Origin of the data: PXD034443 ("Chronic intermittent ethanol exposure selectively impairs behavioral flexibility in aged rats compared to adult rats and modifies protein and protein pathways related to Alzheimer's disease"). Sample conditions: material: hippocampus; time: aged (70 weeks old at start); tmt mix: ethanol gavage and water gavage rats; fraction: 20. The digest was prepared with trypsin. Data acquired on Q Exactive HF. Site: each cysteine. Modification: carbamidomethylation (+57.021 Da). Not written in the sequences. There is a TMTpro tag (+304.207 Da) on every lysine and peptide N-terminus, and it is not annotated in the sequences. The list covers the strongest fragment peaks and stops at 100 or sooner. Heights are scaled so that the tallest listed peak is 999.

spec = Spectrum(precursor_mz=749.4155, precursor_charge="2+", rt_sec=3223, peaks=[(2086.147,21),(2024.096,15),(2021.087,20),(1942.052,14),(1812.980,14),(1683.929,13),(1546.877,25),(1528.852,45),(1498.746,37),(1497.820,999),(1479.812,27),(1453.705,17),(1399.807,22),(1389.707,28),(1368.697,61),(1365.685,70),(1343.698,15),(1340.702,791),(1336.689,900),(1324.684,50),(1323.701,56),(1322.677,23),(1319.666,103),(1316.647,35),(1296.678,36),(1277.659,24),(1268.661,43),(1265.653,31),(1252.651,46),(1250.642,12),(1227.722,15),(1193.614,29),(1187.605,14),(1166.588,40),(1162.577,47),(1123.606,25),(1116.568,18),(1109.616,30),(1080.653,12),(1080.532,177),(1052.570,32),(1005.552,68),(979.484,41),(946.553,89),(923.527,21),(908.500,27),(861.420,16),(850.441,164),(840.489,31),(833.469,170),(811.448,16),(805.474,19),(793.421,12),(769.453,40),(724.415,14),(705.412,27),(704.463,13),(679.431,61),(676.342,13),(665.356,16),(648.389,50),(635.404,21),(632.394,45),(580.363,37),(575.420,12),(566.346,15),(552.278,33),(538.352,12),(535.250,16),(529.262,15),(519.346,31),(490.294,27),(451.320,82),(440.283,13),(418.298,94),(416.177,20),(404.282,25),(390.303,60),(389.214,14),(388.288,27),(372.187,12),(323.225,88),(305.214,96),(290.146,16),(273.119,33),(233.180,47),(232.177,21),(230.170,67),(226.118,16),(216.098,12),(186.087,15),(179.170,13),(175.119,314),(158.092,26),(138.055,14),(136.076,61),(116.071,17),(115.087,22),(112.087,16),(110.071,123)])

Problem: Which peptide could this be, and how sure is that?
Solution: ITEGQIYVDR
Reliability: confident
Other contenders: n/a

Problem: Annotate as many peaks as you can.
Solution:
- y1 +R, 175.119
- y2 +D, 290.146
- y3 +V, 389.214
- y4 +Y, 552.278
- y5 +I, 665.356
- y6 +Q, 793.421
- y7 +G, 850.441
- y8 +E, 979.484
- y9 +T, 1080.532
- b1 +I, 418.298
- b2 +T, 519.346
- b3 +E, 648.389
- b4 +G, 705.412
- b5 +Q, 833.469
- b6 +I, 946.553
- b7 +Y, 1109.616
- b9 +VD, 1323.701
- y1-NH3, 158.092
- y2-NH3, 273.119
- y3-NH3, 372.187
- y4-NH3, 535.250
- a1, 390.303
- a5, 805.474
- precursor, 1497.820
- internal TEGQ, 416.177
- immonium R-NH3, 112.087
- immonium Y, 136.076
- tag ion, 305.214

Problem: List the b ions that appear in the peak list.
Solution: b1, b2, b3, b4, b5, b6, b7 and b9.